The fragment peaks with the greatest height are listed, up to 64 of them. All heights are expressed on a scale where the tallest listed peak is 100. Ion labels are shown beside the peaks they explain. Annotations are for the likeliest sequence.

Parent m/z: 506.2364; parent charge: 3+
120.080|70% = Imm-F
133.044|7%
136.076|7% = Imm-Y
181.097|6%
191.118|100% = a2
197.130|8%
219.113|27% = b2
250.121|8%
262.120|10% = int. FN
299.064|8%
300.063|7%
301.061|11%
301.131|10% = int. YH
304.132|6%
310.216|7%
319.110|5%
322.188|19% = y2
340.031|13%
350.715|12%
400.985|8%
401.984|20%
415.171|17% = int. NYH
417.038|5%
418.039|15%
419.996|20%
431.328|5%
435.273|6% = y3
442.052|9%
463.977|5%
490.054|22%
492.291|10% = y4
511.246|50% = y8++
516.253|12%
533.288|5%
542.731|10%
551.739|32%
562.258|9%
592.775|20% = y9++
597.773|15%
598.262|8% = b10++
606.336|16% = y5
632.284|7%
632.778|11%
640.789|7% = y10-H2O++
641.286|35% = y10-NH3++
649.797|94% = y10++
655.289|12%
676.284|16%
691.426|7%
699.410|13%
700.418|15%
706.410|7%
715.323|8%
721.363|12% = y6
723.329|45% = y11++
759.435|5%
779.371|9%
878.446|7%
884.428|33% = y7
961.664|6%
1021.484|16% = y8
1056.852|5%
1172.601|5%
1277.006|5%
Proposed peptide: AFNYHYDNGIFR
Est. probability: 0.99
Molecular formula: C71H93N19O19; Calculated monoisotopic mass: 1515.6895 Da; Mass error: -1.4 ppm; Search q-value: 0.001; Source protein: RNA-binding post-transcriptional regulator cip1 (cip1, O42923); Location: 232-243; Species: Schizosaccharomyces pombe; Precursor neutral mass: 1515.687 Da; Specificity: one end was not made by the enzyme

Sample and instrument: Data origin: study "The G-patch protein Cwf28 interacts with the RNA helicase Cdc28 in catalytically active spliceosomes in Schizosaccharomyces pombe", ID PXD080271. The sample under study is from Schizosaccharomyces pombe. Sample details: strain: h- cwf28-TAP::KanMX4; genotype: Cwf28 C-terminally TAP-tagged; material: tandem affinity purification eluate from cells; treatment: bait: Cwf28-TAP; medium: YE + 5S, 32 °C; extract: tandem affinity purification, tryptic digest. Enzymatic digestion was performed using trypsin. Fragmentation by HCD; spectra measured on LTQ Orbitrap Elite.